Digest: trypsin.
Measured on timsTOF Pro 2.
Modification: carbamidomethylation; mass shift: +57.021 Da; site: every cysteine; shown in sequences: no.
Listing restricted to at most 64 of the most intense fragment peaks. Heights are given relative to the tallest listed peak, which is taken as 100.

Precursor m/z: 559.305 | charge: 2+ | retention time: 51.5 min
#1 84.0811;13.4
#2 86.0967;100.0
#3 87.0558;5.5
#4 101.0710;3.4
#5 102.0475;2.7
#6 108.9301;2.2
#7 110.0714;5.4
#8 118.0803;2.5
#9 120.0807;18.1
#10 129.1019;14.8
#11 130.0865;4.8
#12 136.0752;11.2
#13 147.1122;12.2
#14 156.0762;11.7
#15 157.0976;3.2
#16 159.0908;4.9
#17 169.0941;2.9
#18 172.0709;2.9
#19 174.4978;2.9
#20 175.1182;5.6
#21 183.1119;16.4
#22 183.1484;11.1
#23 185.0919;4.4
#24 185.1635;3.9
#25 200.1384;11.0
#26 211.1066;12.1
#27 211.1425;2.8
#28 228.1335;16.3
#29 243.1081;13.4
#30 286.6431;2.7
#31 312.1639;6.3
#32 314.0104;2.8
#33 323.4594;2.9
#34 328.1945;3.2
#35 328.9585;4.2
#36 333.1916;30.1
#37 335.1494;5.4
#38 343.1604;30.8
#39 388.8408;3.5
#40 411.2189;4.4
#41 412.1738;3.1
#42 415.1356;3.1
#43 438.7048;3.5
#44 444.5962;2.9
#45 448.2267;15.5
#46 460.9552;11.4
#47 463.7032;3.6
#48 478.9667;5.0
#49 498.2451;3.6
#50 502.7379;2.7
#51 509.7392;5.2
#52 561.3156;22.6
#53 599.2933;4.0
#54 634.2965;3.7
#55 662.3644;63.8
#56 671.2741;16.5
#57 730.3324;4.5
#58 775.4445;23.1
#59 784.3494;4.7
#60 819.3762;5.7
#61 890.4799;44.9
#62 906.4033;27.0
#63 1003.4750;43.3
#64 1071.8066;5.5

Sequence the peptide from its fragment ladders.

Since the precursor at m/z 559.305 has charge 2+, its neutral mass is 1116.595 Da.

y series, read from the C-terminus, beginning at water plus a proton (19.018):
y1 175.1182: +156.1004 = R
y2 335.1494: +160.0312 = C(+57.02)
y3 448.2267: +113.0773 = L/I
y4 561.3156: +113.0889 = L/I
y5 662.3644: +101.0488 = T
y6 775.4445: +113.0801 = L/I
y7 890.4799: +115.0354 = D
Difference between MH+ and the last y ion: 227.12 = perhaps A + R, or L/I + N, or Q + V (order unknown)

b ladder from the N-terminus, baseline proton = 1.007:
b2 228.1335: +227.1262 = perhaps A + R, or L/I + N, or Q + V (order unknown)
b3 343.1604: +115.0269 = D

Reading, N- to C-terminus: <gap 227.1262>DLTLLCR (unresolved stretches are given as masses). Leu and Ile weigh the same, so both are written L.

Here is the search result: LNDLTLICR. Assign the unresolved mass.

LN accounts for the 227.1262 gap (calc. 227.127).
Total: 1116.596 Da calculated, 1116.595 Da from the precursor.

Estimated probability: 99%
Peak assignments: 86.0967 imm L/I; 87.0558 imm N; 175.1182 y(1); 200.1384 a(2); 211.1066 b(2)-NH3; 228.1335 b(2); 335.1494 y(2); 343.1604 b(3); 448.2267 y(3); 561.3156 y(4); 662.3644 y(5); 775.4445 y(6); 890.4799 y(7)